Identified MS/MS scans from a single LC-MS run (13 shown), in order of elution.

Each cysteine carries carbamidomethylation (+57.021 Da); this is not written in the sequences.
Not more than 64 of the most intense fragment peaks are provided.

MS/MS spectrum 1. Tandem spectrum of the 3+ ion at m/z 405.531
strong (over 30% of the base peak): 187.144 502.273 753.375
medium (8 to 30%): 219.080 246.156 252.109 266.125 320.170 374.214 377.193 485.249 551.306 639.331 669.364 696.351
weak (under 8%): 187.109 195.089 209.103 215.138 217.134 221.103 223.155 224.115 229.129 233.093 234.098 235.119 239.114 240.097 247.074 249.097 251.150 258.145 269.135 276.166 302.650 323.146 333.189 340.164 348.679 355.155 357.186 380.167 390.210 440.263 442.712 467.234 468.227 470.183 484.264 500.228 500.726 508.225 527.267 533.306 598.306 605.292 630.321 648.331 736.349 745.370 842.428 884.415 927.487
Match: TIDMGGHQQAR isolated at M+1
ID confidence: 99%
Formula: C48H80N18O17S | Theoretical neutral mass: 1212.5670 Da | Protein match: Small GTP-binding protein (LMXM_05_0030, E9AKA7) | Measured neutral mass: 1213.571 Da (M+1 peak) | Stretches of unproven order: T1-I2, A10-R11
Labelled peaks: {"y2+": 246.156, "y3+": 374.214, "y4+": 502.273, "y5+": 639.331, "y5++": 320.170, "y6+": 696.351, "y6++": 348.679, "y7+": 753.375, "y7++": 377.193, "y8+": 884.415, "y8++": 442.712, "y9++": 500.228, "b2+": 215.138, "y2-NH3+": 229.129, "y3-NH3+": 357.186, "y4-H2O+": 484.264, "y4-NH3+": 485.249, "y6-NH3++": 340.164, "y7-NH3+": 736.349, "a2+": 187.144, "internal GH": 195.089, "internal DM-CO": 219.080, "internal DM": 247.074, "internal GGH": 252.109, "internal HQ": 266.125, "internal GHQ": 323.146, "internal GGHQ": 380.167, "y9++ isotope": 500.726}

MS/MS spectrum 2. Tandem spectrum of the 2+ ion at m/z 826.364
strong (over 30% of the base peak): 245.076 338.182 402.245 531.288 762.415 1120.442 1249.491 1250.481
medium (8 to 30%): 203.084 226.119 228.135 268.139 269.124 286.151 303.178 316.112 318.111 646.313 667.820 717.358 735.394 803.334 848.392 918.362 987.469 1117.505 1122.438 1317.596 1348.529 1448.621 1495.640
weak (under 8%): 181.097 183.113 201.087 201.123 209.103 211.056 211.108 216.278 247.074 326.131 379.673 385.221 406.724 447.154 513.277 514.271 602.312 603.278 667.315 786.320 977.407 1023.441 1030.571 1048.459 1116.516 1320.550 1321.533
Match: AMDEAERMADEVQR isolated at M+1
ID confidence: 99%
Formula: C64H107N21O26S2 | Theoretical neutral mass: 1649.7138 Da | Protein match: Flagellar attachment zone protein (LMXM_33_0680, E9B4N7) | Measured neutral mass: 1650.713 Da (M+1 peak) | Stretches of unproven order: A1-M2, A5-R7, Q13-R14
Labelled peaks: {"y2+": 303.178, "y3+": 402.245, "y4+": 531.288, "y5+": 646.313, "y6+": 717.358, "y7+": 848.392, "y11++": 667.315, "b2+": 203.084, "b3+": 318.111, "b4+": 447.154, "b7+": 803.334, "b10+": 1120.442, "b11+": 1249.491, "y2-NH3+": 286.151, "y3-NH3+": 385.221, "y4-H2O+": 513.277, "y8-NH3+": 987.469, "y9-NH3+": 1116.516, "internal EA": 201.087, "internal VQ": 228.135, "internal DE": 245.076, "internal MD": 247.074, "internal DEA": 316.112, "y11++ isotope": 667.820}

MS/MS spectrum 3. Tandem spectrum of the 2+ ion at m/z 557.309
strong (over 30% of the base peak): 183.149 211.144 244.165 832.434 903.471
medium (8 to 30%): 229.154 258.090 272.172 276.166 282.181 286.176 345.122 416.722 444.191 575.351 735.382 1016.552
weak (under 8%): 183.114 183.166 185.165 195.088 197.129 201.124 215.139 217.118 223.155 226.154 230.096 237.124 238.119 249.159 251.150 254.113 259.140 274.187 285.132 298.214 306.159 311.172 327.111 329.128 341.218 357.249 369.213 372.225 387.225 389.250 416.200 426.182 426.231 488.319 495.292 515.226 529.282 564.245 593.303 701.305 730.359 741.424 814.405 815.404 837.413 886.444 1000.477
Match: PLAPCSVITR
ID confidence: 99%
Formula: C48H84N14O14S | Theoretical neutral mass: 1112.6012 Da | Protein match: Uncharacterized protein (LMXM_36_5290, E9ATW3) | Measured neutral mass: 1112.603 Da | Stretches of unproven order: T9-R10
Labelled peaks: {"y2+": 276.166, "y3+": 389.250, "y4+": 488.319, "y5+": 575.351, "y6+": 735.382, "y7+": 832.434, "y7++": 416.722, "y8+": 903.471, "y9+": 1016.552, "b2+": 211.144, "b3+": 282.181, "y2-NH3+": 259.140, "y3-NH3+": 372.225, "y7-NH3+": 815.404, "y8-NH3+": 886.444, "a2+": 183.149, "internal IT-H2O": 197.129, "internal IT": 215.139, "internal PC-CO": 230.096, "internal PC": 258.090, "internal PCS-H2O": 327.111, "internal APC": 329.128, "internal PCS": 345.122, "internal PCSV": 444.191}

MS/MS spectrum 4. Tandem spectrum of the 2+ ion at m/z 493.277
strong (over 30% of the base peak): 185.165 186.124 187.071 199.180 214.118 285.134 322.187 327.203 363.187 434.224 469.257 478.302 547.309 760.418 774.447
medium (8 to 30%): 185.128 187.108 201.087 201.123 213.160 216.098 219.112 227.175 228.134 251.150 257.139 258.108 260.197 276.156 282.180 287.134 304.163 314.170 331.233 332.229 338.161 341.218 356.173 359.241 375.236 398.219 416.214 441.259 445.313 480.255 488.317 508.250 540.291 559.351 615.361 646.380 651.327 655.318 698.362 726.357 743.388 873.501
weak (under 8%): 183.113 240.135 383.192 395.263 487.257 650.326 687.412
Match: GEALHFALK
ID confidence: 99%
Formula: C46H72N12O12 | Theoretical neutral mass: 984.5393 Da | Protein match: Paraflagellar rod component (LMXM_36_4230, E9ATK7) | Measured neutral mass: 984.539 Da | Stretches of unproven order: G1-E2, L8-K9
Labelled peaks: {"y2+": 260.197, "y3+": 331.233, "y4+": 478.302, "y5+": 615.361, "b2+": 187.071, "b3+": 258.108, "b5+": 508.250, "b6+": 655.318, "b7+": 726.357, "a5+": 480.255, "a7+": 698.362}

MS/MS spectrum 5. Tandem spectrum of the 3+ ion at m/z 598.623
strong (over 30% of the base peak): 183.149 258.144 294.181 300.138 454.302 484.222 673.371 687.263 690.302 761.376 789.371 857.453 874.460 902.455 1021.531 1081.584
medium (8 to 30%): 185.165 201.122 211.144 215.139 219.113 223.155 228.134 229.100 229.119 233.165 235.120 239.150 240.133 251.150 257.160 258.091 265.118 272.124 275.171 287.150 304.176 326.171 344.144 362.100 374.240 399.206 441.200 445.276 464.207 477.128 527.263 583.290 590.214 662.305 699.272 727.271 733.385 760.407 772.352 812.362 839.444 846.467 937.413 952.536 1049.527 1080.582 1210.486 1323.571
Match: PLDDMDLHPSPMAVQK
ID confidence: 99%
Formula: C77H124N20O25S2 | Theoretical neutral mass: 1792.8488 Da | Protein match: C2 domain-containing protein (LMXM_14_1440, E9APZ2) | Measured neutral mass: 1792.847 Da | Stretches of unproven order: P1-L2, M5-D6, L7-H8, P11-M12, Q15-K16
Labelled peaks: {"y2+": 275.171, "y3+": 374.240, "y4+": 445.276, "y6+": 673.371, "y7+": 760.407, "y8+": 857.453, "b2+": 211.144, "b3+": 326.171, "b4+": 441.200, "b6+": 687.263, "b8+": 937.413, "y2-H2O+": 257.160, "y2-NH3+": 258.144, "y8-H2O+": 839.444, "a2+": 183.149, "internal PMA": 300.138, "internal LDD": 344.144, "internal DDM": 362.100, "internal PMAV": 399.206, "internal DDMD": 477.128, "internal PSPMA": 484.222, "internal PMAVQ": 527.263, "internal PSPMAV": 583.290}

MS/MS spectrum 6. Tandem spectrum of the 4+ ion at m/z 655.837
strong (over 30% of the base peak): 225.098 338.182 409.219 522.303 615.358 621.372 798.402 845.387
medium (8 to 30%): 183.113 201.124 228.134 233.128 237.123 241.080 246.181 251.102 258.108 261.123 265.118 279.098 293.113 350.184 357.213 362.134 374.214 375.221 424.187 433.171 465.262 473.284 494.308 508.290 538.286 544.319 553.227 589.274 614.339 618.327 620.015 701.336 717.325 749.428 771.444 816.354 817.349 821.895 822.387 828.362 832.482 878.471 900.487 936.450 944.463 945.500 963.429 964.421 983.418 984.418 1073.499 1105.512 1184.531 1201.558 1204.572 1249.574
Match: SHIALVQEVQQRPYGDPYYEVK isolated at M+1
ID confidence: 95%
Formula: C119H179N31O36 | Theoretical neutral mass: 2618.3129 Da | Protein match: CNNM transmembrane domain-containing protein (LMXM_33_2650, E9B555) | Measured neutral mass: 2619.319 Da (M+1 peak) | Stretches of unproven order: S1-H2, Q10-D16, P17-Y18, V21-K22
Labelled peaks: {"y2+": 246.181, "y3+": 375.221, "y4+": 538.286, "y6+": 798.402, "y13++": 821.895, "b2+": 225.098, "b3+": 338.182, "b4+": 409.219, "b5+": 522.303, "b6+": 621.372, "b7+": 749.428, "b8+": 878.471, "y3-H2O+": 357.213, "a5+": 494.308, "internal PYY": 424.187, "internal PYGD": 433.171, "internal PYYE": 553.227}

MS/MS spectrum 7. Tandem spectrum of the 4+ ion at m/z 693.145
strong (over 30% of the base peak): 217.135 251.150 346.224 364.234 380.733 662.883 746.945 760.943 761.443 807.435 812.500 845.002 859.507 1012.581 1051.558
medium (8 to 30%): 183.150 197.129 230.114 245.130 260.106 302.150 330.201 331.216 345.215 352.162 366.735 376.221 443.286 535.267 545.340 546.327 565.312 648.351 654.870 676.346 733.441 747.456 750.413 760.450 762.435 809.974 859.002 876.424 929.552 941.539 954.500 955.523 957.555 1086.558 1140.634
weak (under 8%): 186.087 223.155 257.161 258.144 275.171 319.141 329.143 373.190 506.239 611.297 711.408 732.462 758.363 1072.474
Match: RKPLGHAPVPRDPVPVPFGGFGITQK isolated at M+2
ID confidence: 90%
Formula: C129H203N37O31 | Theoretical neutral mass: 2766.5446 Da | Protein match: EFHB C-terminal EF-hand domain-containing protein (LMXM_36_3330, E9ATB2) | Measured neutral mass: 2768.551 Da (M+2 peak) | Stretches of unproven order: R1-H6, P8-D12, P15-V16, G20-F21, G22-I23, Q25-K26
Labelled peaks: {"y2+": 275.171, "y3+": 376.221, "y5+": 546.327, "y7+": 750.413, "y8+": 807.435, "y9+": 954.500, "y10+": 1051.558, "b6++": 345.215, "b7+": 760.450, "b7++": 380.733, "b12++": 662.883, "b13++": 711.408, "b14++": 760.943, "b16++": 859.002, "y2-H2O+": 257.161, "y2-NH3+": 258.144, "a7+": 732.462, "internal PFG": 302.150, "internal GGFG": 319.141, "internal PFGGF": 506.239, "internal PVPRD": 565.312, "b14++ isotope": 761.443, "b16++ isotope": 859.507}

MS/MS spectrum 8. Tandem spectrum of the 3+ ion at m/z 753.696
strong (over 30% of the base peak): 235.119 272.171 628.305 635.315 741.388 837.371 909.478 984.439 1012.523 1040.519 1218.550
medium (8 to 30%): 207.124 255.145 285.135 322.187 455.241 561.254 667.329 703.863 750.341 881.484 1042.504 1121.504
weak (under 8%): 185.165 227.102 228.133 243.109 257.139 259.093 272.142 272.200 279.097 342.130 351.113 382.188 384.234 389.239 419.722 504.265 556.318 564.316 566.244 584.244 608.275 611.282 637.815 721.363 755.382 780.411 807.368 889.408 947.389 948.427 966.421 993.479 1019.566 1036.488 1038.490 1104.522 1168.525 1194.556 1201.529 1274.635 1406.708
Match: VQREDLPAMPHFSDFSEPR isolated at M+1
ID confidence: 99%
Formula: C99H148N28O31S | Theoretical neutral mass: 2257.0586 Da | Protein match: Cytochrome c oxidase subunit VI (LMXM_21_1710, E9AVG7) | Measured neutral mass: 2258.066 Da (M+1 peak) | Stretches of unproven order: V1-Q2, F15-E17, P18-R19
Labelled peaks: {"y2+": 272.171, "y5+": 635.315, "y6+": 750.341, "y7+": 837.371, "y8+": 984.439, "y9+": 1121.504, "y9++": 561.254, "y10+": 1218.550, "b2+": 228.133, "b3+": 384.234, "b4++": 257.139, "b5+": 628.305, "b6+": 741.388, "b7++": 419.722, "b8+": 909.478, "b8++": 455.241, "b9+": 1040.519, "b11+": 1274.635, "b11++": 637.815, "y2-NH3+": 255.145, "y8-H2O+": 966.421, "y10-NH3+": 1201.529, "y14-NH3++": 807.368, "b5-NH3+": 611.282, "a8+": 881.484, "a9+": 1012.523, "internal PH-CO": 207.124, "internal EP": 227.102, "internal PH": 235.119, "internal HF": 285.135, "internal PHF": 382.188, "internal PHFSD": 584.244}

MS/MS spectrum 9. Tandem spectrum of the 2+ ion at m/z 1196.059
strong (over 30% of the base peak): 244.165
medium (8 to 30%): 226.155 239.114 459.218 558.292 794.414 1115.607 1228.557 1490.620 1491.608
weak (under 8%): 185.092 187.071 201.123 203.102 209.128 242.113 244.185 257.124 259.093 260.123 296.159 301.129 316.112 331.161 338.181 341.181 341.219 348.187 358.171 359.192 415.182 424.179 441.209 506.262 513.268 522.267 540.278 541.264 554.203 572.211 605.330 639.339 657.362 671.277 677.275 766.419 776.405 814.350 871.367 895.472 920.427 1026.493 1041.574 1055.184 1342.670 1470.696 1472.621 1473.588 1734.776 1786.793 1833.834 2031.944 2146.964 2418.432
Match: TTGAQVVHTMSDLEGEEVFDPK isolated at M+1
ID confidence: 99%
Formula: C102H160N26O38S | Theoretical neutral mass: 2389.1108 Da | Protein match: T-complex protein 1 subunit alpha (LMXM_31_3270, E9B3B0) | Measured neutral mass: 2390.103 Da (M+1 peak) | Stretches of unproven order: S11-D12, L13-E14, G15-E17, P21-K22
Labelled peaks: {"y2+": 244.165, "y3+": 359.192, "y4+": 506.262, "y5+": 605.330, "y8+": 920.427, "b2+": 203.102, "b3+": 260.123, "b4+": 331.161, "b5+": 459.218, "b6+": 558.292, "b7+": 657.362, "b8+": 794.414, "b9+": 895.472, "b10+": 1026.493, "b12+": 1228.557, "b14+": 1470.696, "b19+": 2031.944, "b20+": 2146.964, "y2-H2O+": 226.155, "y3-H2O+": 341.181, "b2-H2O+": 185.092, "b3-H2O+": 242.113, "b5-H2O+": 441.209, "b6-H2O+": 540.278, "b6-NH3+": 541.264, "b7-H2O+": 639.339, "b8-H2O+": 776.405, "a8+": 766.419, "internal EG": 187.071, "internal HT": 239.114, "internal GAQ": 257.124, "internal EE": 259.093, "internal EGE": 316.112, "internal VHT": 338.181, "internal TGAQ": 358.171, "internal DLEG": 415.182}

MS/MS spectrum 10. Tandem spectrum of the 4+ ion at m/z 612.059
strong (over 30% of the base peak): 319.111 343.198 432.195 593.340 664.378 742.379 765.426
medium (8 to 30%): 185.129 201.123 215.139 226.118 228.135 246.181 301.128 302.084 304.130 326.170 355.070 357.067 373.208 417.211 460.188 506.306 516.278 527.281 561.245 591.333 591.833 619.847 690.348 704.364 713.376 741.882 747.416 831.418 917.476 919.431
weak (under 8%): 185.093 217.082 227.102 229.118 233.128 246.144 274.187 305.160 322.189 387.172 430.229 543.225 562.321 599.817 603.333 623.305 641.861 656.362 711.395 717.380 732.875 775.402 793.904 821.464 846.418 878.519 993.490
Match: EDDRLIRLEGLDGMNNDELVK isolated at M+1
ID confidence: 90%
Formula: C101H170N30O38S | Theoretical neutral mass: 2443.2013 Da | Protein match: Letm1 RBD domain-containing protein (LMXM_08_29_0920, E9ALY1) | Measured neutral mass: 2444.207 Da (M+1 peak) | Stretches of unproven order: E1-I6, R7-D12, D17-L19, V20-K21
Labelled peaks: {"y2+": 246.181, "y5+": 603.333, "y6+": 717.380, "y7+": 831.418, "b6+": 742.379, "b12++": 713.376, "b13++": 741.882, "b12-H2O++": 704.364, "b13-H2O++": 732.875, "a2+": 217.082}

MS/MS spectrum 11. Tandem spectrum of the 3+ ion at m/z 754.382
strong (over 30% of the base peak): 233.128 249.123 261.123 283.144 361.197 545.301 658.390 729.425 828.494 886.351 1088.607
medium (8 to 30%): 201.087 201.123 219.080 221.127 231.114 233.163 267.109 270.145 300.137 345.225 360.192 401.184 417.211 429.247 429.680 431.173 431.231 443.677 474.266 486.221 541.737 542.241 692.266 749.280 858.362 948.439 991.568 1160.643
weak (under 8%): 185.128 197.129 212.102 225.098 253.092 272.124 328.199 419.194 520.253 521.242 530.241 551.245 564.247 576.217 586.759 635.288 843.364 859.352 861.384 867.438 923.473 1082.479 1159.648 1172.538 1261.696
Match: YFDHEGHLTAPYVAIAEAVR isolated at M+2
ID confidence: 99%
Formula: C104H151N27O30 | Theoretical neutral mass: 2258.1120 Da | Protein match: EF-hand domain-containing protein (LMXM_19_0340, E9ARY6) | Measured neutral mass: 2260.124 Da (M+2 peak) | Stretches of unproven order: Y1-E5, L8-T9, A18-R20
Labelled peaks: {"y3+": 345.225, "y4+": 474.266, "y5+": 545.301, "y6+": 658.390, "y7+": 729.425, "y8+": 828.494, "y9+": 991.568, "y10+": 1088.607, "y11+": 1159.648, "b5+": 692.266, "b6+": 749.280, "b7+": 886.351, "b7++": 443.677, "y3-NH3+": 328.199, "b9-H2O+": 1082.479, "b9-H2O++": 541.737, "a2+": 283.144, "internal AI": 185.128, "internal AE": 201.087, "internal DH-CO": 225.098, "internal PY-CO": 233.128, "internal DH": 253.092, "internal PY": 261.123, "internal HE": 267.109, "internal TAP": 270.145, "internal AEA": 272.124, "internal PYV": 360.192, "internal APYV": 431.231, "b9-H2O++ isotope": 542.241, "y11+ isotope": 1160.643}

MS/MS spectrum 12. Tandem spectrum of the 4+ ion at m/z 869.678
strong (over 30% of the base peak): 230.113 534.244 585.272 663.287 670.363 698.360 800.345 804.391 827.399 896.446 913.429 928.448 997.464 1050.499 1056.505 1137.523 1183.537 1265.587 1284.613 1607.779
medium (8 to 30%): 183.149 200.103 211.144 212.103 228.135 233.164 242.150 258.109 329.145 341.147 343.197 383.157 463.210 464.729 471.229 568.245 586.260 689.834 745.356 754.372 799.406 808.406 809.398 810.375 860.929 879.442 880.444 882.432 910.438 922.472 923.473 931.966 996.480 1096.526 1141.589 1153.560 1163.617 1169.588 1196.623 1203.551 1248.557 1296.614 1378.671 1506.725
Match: QRADNLETQLDAQEAAITQLQSHLHEAQCR isolated at M+1
ID confidence: 95%
Formula: C142H232N48O52S | Theoretical neutral mass: 3473.6706 Da | Protein match: Flagellar attachment zone protein (LMXM_33_0690, E9B4N8) | Measured neutral mass: 3474.683 Da (M+1 peak) | Stretches of unproven order: Q1-D4, A12-Q13, Q28-R30
Labelled peaks: {"y3+": 463.210, "y4+": 534.244, "y5+": 663.287, "y6+": 800.345, "y7+": 913.429, "y8+": 1050.499, "y9+": 1137.523, "y10+": 1265.587, "y11+": 1378.671, "y11++": 689.834, "y12+": 1506.725, "y13+": 1607.779, "y13++": 804.391, "y14++": 860.929, "y15++": 896.446, "y16++": 931.966, "y17++": 996.480, "y20++": 1153.560, "b4+": 471.229, "b5+": 585.272, "b6+": 698.360, "b7+": 827.399, "b8+": 928.448, "b8++": 464.729, "b9+": 1056.505, "b10+": 1169.588, "b11+": 1284.613, "y10-NH3+": 1248.557, "y12-NH3++": 745.356, "b5-NH3+": 568.245, "b7-H2O+": 809.398, "b7-NH3+": 810.375, "b8-H2O+": 910.438, "a6+": 670.363, "a7+": 799.406, "a10+": 1141.589, "internal AQ": 200.103, "internal TQ-H2O": 212.103, "internal NL": 228.135, "internal TQ": 230.113, "internal QL": 242.150, "internal QE": 258.109, "internal AQE": 329.145, "internal TQL": 343.197}

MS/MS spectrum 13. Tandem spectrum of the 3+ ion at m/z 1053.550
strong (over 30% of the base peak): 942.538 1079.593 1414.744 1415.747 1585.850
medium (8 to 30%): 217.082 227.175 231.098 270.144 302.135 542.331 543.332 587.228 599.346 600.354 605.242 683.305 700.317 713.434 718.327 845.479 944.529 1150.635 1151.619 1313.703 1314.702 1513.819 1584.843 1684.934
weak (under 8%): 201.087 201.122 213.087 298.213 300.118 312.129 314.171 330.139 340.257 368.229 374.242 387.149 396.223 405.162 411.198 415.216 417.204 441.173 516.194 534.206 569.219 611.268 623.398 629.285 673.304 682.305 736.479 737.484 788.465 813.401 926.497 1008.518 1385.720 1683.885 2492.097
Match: ISSETEALLAENNTVAVTYAHPGGATSLALR isolated at M+2
ID confidence: 85%
Close rivals: none of these [15%]
Formula: C136H222N38O48 | Theoretical neutral mass: 3155.6099 Da | Protein match: Dynein heavy chain (LMXM_23_1310, E9AWF1) | Measured neutral mass: 3157.628 Da (M+2 peak) | Stretches of unproven order: I1-S2, S3-E4, T5-A7, L8-T14, G24-R31
Labelled peaks: {"y8+": 788.465, "y9+": 845.479, "y10+": 942.538, "y11+": 1079.593, "y12+": 1150.635, "y13+": 1313.703, "y14+": 1414.744, "y15+": 1513.819, "y16+": 1584.843, "y17+": 1683.885, "b2+": 201.122, "b4+": 417.204, "b7+": 718.327, "y5-NH3+": 542.331, "y7-H2O+": 713.434, "b3-H2O+": 270.144, "b6-H2O+": 629.285, "b7-H2O+": 700.317, "b8-H2O+": 813.401, "b9-H2O+": 926.497, "internal EA": 201.087, "internal ET-H2O": 213.087, "internal SE": 217.082, "internal LL": 227.175, "internal ET": 231.098, "internal ALL": 298.213, "internal TEA": 302.135, "internal NNT-H2O": 312.129, "internal EAL": 314.171, "internal NNT": 330.139, "internal SSET": 405.162, "internal TEAL": 415.216, "y5-NH3+ isotope": 543.332, "y13+ isotope": 1314.702, "y14+ isotope": 1415.747, "y16+ isotope": 1585.850}

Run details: The sample originates from Leishmania mexicana MHOM/GT/2001/U1103. Recorded for this sample: strain: MHOM/GT/2001/U1103 Cas9 T7; material: flagellar skeletons (axonemes) of promastigotes; genotype: parental (Cas9 T7); extract: detergent- and salt-insoluble flagellar skeleton fraction. The protease used was trypsin. Instrument: Q Exactive; fragmentation: HCD.